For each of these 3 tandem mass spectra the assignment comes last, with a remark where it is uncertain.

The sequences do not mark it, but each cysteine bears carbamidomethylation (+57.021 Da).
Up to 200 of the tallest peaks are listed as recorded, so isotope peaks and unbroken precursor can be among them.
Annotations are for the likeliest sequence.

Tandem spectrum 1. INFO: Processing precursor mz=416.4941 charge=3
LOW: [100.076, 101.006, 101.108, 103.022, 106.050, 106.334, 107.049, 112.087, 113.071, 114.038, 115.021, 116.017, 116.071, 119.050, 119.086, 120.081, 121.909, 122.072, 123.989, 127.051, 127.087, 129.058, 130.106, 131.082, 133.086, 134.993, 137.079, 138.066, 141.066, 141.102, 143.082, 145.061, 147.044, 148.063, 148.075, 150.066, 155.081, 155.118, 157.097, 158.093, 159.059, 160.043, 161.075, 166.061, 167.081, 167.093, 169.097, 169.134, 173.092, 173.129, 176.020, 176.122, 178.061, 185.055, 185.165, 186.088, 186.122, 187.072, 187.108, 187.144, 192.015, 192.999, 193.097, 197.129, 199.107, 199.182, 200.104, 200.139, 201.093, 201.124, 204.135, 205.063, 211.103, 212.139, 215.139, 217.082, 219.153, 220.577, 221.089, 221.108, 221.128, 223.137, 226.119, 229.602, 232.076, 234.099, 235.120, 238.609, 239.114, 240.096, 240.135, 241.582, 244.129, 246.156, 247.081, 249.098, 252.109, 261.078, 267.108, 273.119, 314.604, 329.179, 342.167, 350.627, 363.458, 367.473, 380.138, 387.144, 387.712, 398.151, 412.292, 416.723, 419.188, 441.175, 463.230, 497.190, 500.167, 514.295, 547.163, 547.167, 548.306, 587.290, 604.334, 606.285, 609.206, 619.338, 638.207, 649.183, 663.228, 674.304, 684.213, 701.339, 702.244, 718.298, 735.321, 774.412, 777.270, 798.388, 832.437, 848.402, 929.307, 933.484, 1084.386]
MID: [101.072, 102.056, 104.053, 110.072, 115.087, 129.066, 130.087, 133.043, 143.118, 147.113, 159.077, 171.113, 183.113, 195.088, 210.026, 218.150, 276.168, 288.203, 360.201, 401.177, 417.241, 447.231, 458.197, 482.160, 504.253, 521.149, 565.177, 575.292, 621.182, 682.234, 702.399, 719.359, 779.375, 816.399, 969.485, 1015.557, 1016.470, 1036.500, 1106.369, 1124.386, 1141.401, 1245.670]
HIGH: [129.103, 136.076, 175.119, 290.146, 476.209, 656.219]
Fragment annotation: nothing assigned
Proposed sequence: no confident match

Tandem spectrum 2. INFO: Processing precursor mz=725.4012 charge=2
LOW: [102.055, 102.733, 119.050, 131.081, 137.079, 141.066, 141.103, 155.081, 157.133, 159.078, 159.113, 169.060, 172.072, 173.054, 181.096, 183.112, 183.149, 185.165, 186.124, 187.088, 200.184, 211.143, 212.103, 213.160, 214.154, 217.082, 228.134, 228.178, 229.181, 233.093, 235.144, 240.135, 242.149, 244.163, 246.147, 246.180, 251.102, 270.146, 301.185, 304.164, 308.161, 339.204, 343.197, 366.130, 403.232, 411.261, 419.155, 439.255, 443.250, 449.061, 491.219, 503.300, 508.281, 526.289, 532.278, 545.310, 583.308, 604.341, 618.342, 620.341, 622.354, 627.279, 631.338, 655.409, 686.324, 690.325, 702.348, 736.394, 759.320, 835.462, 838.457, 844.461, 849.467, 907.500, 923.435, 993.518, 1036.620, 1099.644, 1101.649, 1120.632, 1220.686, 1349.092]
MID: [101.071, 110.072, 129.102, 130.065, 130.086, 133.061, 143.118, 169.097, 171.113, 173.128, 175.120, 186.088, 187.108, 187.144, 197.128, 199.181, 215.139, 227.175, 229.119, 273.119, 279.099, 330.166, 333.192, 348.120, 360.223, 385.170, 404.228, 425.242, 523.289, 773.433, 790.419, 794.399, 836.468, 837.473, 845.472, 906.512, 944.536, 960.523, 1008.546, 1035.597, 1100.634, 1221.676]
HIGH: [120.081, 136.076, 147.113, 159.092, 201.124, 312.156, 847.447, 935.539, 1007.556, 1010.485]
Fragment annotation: 129.10 is y1-H2O, 130.09 is y1-NH3, 136.08 is imm Y, 137.08 is imm Y+i, 147.11 is y1, 201.12 is a2, 229.12 is b2, 246.18 is y2, 312.16 is b3-H2O, 330.17 is b3, 343.20 is y3-NH3, 360.22 is y3, 425.24 is y7²⁺, 443.25 is b4, 523.29 is y4, 526.29 is b5-H2O, 583.31 is b6-H2O, 622.35 is y5, 736.39 is y6, 849.47 is y7, 906.51 is y8, 1007.56 is y9, 1120.63 is y10, 1221.68 is y11
Proposed sequence: (+27.99)-SITLTGINVYNVK (0.45); S(+27.99)ITLTGINVYNVK (0.40)
The doubt is over which residue is modified.

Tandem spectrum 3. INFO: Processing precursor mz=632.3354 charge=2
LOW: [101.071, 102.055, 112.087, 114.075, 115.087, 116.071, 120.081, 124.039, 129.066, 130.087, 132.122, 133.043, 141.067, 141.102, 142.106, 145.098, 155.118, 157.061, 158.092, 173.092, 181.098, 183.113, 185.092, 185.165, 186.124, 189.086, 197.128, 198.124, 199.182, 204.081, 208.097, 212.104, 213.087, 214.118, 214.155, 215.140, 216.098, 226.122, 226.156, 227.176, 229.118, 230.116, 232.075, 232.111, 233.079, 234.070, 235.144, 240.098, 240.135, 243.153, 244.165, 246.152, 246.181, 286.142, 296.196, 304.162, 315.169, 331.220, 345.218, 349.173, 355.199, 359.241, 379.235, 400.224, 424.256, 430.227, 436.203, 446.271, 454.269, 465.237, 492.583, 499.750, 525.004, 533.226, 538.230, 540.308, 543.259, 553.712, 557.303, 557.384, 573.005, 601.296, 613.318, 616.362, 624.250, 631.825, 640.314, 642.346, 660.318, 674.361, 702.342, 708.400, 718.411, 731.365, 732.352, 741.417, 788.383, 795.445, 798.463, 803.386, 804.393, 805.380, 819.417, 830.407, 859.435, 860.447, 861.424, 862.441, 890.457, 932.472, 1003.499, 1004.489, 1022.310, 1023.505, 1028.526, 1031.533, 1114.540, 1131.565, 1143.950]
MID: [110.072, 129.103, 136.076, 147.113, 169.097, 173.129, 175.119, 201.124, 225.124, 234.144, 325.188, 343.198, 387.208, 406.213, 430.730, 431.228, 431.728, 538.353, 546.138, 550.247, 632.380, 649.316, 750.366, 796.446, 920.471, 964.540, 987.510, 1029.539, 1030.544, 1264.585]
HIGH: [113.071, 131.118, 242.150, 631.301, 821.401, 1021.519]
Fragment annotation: 101.07 is imm Q, 129.10 is y1-H2O, 130.09 is y1-NH3, 147.11 is y1, 214.16 is a2, 225.12 is b2-NH3, 234.14 is y2, 242.15 is b2, 243.15 is b2+i, 315.17 is internal-TVN, 325.19 is b3-H2O, 343.20 is b3, 349.17 is y3, 424.26 is b4-H2O, 436.20 is y4, 533.23 is y5-NH3, 550.25 is y5, 649.32 is y6, 732.35 is y7-H2O, 750.37 is y7, 803.39 is y8-H2O, 804.39 is y8-H2O+i, 821.40 is y8, 920.47 is y9, 1003.50 is y10-H2O, 1004.49 is y10-NH3, 1021.52 is y10, 1131.57 is y11-H2O
Proposed sequence: LQTVATVNSDSK with an M+1 precursor (0.99)

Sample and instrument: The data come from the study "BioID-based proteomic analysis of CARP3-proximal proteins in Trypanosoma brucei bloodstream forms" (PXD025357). Biological source: Trypanosoma brucei. BioID streptavidin enrichment; short SDS-PAGE single band, reduction, alkylation, in-gel trypsin digest; nanoLC C18 108 min gradient on Q Exactive, positive mode, top-12 data-dependent HCD. Protease: trypsin. Acquisition was done on Q Exactive. Where isotope peaks gave a fragment's charge, it was converted to its singly charged m/z.